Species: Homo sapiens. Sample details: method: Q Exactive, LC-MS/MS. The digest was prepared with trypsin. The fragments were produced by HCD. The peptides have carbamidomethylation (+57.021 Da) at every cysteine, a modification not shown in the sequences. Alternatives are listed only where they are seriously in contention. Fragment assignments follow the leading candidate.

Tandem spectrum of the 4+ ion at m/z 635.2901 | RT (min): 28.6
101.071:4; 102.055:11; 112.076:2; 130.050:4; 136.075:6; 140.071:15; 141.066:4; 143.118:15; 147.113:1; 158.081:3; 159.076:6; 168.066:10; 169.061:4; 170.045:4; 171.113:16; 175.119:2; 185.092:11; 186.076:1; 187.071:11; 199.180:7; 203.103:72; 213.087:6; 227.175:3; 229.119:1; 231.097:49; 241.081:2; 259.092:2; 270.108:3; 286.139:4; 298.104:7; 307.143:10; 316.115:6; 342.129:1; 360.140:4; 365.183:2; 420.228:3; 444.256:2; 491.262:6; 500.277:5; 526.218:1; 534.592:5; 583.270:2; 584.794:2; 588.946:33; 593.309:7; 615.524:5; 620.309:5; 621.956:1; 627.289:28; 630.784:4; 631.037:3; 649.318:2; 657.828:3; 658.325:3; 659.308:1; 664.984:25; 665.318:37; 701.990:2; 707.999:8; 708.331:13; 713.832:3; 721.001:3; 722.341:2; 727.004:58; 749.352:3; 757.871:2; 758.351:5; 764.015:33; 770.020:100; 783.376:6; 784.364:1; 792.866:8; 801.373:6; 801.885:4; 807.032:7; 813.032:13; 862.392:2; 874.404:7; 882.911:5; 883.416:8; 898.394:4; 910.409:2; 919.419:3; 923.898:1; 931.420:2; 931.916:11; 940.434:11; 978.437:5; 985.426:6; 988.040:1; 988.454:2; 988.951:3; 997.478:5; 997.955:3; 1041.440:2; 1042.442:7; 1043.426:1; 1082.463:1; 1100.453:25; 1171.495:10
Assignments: 102.055 imm. E; 136.075 imm. Y; 141.066 int(SA-H2O); 159.076 int(SA); 169.061 int(EG-H2O); 175.119 y1; 187.071 int(EG); 203.103 a2; 213.087 b2-H2O; 229.119 int(ID); 231.097 b2; 241.081 int(EE-H2O); 259.092 int(EE); 298.104 int(EEG-H2O); 316.115 int(EEG); 342.129 b3-H2O; 360.140 b3; 444.256 y4; 500.277 y8++; 534.592 y14+++; 584.794 y10-NH3++; 588.946 y15+++; 593.309 y10++; 627.289 y16+++; 630.784 prec-H2O++++; 631.037 prec-NH3++++; 649.318 y11-NH3++; 657.828 y11++; 658.325 y11++ M+1; 664.984 y17+++; 665.318 y17+++ M+1; 707.999 y18+++; 708.331 y18+++ M+1; 713.832 y12-NH3++; 727.004 y19+++; 749.352 y13-NH3++; 757.871 y13++; 770.020 y20+++; 792.866 y14-NH3++; 813.032 y21+++; 874.404 y15-NH3++; 882.911 y15++; 883.416 y15++ M+1; 931.420 y16-H2O++; 931.916 y16-NH3++; 940.434 y16++; 988.454 y17-NH3++; 988.951 y17-NH3++ M+1
Best match: TEEGEIDYSAEEGENRREATPR (firm)
Modifications: none | Calculated mass: 2537.1266 Da | Precursor error: +1.8 ppm | Intensity explained: 68% | Bonds covered: 14 of 21 | Organism: Homo sapiens